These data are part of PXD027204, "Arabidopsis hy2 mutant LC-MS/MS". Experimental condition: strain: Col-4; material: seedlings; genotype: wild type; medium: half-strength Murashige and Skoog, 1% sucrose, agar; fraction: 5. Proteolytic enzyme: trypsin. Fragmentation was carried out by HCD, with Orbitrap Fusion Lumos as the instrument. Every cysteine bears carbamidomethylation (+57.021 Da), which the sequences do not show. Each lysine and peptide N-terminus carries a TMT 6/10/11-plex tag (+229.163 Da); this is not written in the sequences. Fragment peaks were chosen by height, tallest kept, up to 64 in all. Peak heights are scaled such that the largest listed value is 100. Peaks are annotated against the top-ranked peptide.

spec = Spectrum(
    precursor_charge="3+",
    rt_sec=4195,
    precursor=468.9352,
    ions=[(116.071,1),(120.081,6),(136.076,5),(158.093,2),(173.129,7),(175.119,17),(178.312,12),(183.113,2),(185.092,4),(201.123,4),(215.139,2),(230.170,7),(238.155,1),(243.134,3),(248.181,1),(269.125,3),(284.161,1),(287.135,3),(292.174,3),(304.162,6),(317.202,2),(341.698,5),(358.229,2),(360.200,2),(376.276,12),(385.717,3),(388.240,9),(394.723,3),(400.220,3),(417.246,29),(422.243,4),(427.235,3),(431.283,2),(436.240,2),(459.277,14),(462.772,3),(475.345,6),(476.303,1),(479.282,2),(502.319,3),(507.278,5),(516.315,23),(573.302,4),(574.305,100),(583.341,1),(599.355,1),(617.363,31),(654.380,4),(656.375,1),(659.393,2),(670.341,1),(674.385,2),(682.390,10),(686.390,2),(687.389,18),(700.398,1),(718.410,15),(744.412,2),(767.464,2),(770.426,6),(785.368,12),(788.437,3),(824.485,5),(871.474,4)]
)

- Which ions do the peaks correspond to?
  b4 at 574.31, y5 at 617.36, y3 at 417.25, y4 at 516.32, b5 at 687.39, y1 at 175.12, y6 at 718.41, b3 at 459.28, b2 at 388.24, TV-CO internal at 173.13, cleaved tag at 230.17, b6-H2O at 770.43, y2 at 304.16, TV internal at 201.12, b7-H2O at 871.47, y2-NH3 at 287.14, y3-NH3 at 400.22, LE internal at 243.13, b6 at 788.44, LT internal at 215.14, a3 at 431.28, y1-NH3 at 158.09, a5 at 659.39, b1 at 317.20, TV-H2O internal at 183.11, y6-H2O at 700.40, y5-H2O at 599.36

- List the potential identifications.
  1) SAADLTTVLER (confidence 99%)

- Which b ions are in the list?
  b1, b2, b3, b4, b5 and b6.

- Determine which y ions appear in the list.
  y1, y2, y3, y4, y5 and y6.

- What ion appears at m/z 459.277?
  What appears at m/z 459.277 is b3, namely the first 3 residues (SAA), charge 1+.